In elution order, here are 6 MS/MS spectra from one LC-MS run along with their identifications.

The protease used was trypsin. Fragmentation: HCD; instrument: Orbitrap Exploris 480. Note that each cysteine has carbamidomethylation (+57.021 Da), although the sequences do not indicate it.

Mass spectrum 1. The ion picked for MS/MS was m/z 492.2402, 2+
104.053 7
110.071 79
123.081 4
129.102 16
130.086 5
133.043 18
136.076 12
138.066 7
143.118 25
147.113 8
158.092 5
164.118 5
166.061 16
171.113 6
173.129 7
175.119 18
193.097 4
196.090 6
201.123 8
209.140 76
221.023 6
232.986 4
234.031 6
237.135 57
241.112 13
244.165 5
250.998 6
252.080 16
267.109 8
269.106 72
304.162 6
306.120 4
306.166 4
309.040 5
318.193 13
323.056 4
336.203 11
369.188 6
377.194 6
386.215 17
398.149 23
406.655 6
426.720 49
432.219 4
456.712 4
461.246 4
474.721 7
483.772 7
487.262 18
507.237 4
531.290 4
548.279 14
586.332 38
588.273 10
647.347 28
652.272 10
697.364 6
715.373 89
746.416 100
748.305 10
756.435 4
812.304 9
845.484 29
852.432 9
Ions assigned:
y1	175.119
y4	386.215
y5	487.262
y6	586.332
y7	715.373
y8	852.432
y8++	426.720
b2	269.106
b3	398.149
y1-NH3	158.092
y4-NH3	369.188
y7-H2O	697.364
a2	241.112
internal VT-CO	173.129
internal VT	201.123
internal HE	267.109
imm(M)	104.053
imm(H)	110.071
Ranked matches:
  MHEVTPGGR (99%)
Probable second peptide in the scan: HVVVSAGGTR (2+), giving b2 237.135, b3 336.203, y5 461.246, y6 548.279, y7 647.347, y8 746.416, y9 845.484

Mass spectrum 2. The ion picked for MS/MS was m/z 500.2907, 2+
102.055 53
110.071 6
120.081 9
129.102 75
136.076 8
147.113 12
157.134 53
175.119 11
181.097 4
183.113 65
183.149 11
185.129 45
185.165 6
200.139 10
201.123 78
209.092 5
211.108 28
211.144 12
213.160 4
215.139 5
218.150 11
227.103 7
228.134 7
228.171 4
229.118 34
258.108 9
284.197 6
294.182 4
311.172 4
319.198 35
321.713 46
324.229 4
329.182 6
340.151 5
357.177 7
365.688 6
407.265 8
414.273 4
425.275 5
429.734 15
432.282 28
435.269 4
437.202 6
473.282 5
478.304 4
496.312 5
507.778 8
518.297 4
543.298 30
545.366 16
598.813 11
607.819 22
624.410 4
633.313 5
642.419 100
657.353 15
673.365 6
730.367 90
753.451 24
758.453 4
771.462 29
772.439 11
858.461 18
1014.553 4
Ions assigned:
y1	147.113
y2	218.150
y3	319.198
y4	432.282
y5	545.366
y6	642.419
y6++	321.713
y7	771.462
b2	229.118
y1-H2O	129.102
y2-H2O	200.139
y4-H2O	414.273
y6-H2O	624.410
y7-H2O	753.451
b2-H2O	211.108
b3-H2O	340.151
b4-H2O	437.202
a1	102.055
a2	201.123
internal PL-CO	183.149
internal EP-H2O	209.092
internal PL	211.144
internal LT	215.139
internal EP	227.103
internal PLL	324.229
internal PLLT	425.275
internal PLLTA	496.312
Ranked matches:
  EVEPLLTAK (99%)
Probable second peptide in the scan: ALVEAGVKPCGLGAR (3+), giving y1 175.119, b2 185.129, b3 284.197, y5 473.282, y6 633.313, y7 730.367, y8 858.461, y10 1014.553

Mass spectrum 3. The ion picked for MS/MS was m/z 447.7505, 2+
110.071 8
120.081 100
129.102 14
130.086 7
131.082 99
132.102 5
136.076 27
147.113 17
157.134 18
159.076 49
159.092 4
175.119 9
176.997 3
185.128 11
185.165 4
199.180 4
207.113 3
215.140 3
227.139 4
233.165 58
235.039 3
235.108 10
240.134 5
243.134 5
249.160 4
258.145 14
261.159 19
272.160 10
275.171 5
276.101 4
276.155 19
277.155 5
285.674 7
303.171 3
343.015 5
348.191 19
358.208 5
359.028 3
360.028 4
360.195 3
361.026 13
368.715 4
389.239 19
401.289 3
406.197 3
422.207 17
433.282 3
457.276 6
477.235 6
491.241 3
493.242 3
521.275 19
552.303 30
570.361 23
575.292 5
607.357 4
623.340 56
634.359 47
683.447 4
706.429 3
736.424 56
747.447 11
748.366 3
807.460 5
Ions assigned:
y1	147.113
y2	276.155
y3	389.239
y4	552.303
y5	623.340
y6	736.424
y6++	368.715
y7	807.460
b2	159.076
b3	272.160
y1-H2O	129.102
y1-NH3	130.086
y2-H2O	258.145
y5-H2O++	303.171
a2	131.082
internal AL-CO	157.134
internal AL	185.128
internal AY-CO	207.113
internal LE-CO	215.140
internal AY	235.108
internal LE	243.134
internal YL-CO	249.160
internal YL	277.155
internal LAY	348.191
internal YLE	406.197
internal AYLE	477.235
imm(Y)	136.076
Ranked matches:
  SALAYLEK (99%)

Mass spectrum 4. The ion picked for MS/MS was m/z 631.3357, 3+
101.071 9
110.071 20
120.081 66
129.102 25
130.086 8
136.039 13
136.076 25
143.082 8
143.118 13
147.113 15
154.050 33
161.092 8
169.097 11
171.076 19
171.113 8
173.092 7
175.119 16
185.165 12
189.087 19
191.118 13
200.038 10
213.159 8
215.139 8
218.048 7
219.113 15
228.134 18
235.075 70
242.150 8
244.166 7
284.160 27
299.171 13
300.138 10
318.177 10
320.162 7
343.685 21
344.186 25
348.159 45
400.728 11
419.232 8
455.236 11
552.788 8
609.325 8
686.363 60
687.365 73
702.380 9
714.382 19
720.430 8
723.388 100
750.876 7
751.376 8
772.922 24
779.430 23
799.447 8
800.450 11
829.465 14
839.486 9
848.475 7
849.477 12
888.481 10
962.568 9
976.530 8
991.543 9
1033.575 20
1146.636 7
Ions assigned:
y1	147.113
y3	318.177
y4	455.236
y9	976.530
y11	1146.636
y14++	723.388
y15++	772.922
y16++	829.465
b2	235.075
b3	348.159
y1-H2O	129.102
y1-NH3	130.086
y14-H2O++	714.382
b2-CH4SO	171.076
b3-CH4SO	284.160
a3	320.162
internal PAM	300.138
imm(H)	110.071
Ranked matches:
  SM(+15.99)IVPAMLGHTIAVHNGK (99%)

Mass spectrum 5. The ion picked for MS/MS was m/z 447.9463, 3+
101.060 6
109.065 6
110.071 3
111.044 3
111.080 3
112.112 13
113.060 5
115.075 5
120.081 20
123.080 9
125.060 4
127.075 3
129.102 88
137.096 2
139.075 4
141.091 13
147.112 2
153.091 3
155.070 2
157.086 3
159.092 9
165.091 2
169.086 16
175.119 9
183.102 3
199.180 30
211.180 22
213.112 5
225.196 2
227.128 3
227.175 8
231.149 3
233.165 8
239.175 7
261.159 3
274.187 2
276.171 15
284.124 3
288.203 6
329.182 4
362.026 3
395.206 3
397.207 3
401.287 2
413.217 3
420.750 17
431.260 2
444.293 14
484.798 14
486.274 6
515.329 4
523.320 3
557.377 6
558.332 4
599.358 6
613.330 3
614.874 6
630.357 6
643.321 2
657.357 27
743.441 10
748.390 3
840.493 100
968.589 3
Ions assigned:
y1	175.119
y2	274.187
y4	444.293
y5	557.377
y7	743.441
y8	840.493
y8++	420.750
y9	968.589
y9++	484.798
y10++	558.332
y11++	614.874
b2	227.175
a2	199.180
internal PGE	284.124
internal PGEL	397.207
imm(F)	120.081
Ranked matches:
  ILFKPGELGLVR (99%)

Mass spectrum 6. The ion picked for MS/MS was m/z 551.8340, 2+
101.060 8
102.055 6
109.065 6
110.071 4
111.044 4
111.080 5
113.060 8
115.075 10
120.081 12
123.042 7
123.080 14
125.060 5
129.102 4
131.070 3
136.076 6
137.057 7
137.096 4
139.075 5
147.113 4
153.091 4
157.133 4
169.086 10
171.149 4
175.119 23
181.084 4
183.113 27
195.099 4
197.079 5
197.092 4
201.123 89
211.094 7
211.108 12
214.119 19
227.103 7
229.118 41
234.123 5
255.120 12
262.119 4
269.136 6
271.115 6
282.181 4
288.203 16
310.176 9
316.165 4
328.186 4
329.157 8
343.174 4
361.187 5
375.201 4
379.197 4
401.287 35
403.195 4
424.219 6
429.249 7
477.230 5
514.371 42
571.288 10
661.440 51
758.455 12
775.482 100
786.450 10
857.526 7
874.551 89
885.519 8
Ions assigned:
y1	175.119
y2	288.203
y3	401.287
y4	514.371
y5	661.440
y6	775.482
y7	874.551
b2	229.118
b3	328.186
y6-NH3	758.455
y7-NH3	857.526
b2-H2O	211.108
b3-H2O	310.176
b4-H2O	424.219
b5-H2O	571.288
a1	102.055
a2	201.123
internal VN	214.119
internal NF-CO	234.123
internal NF	262.119
internal VNF	361.187
internal NFL	375.201
imm(F)	120.081
Ranked matches:
  EVVNFLLLR (99%)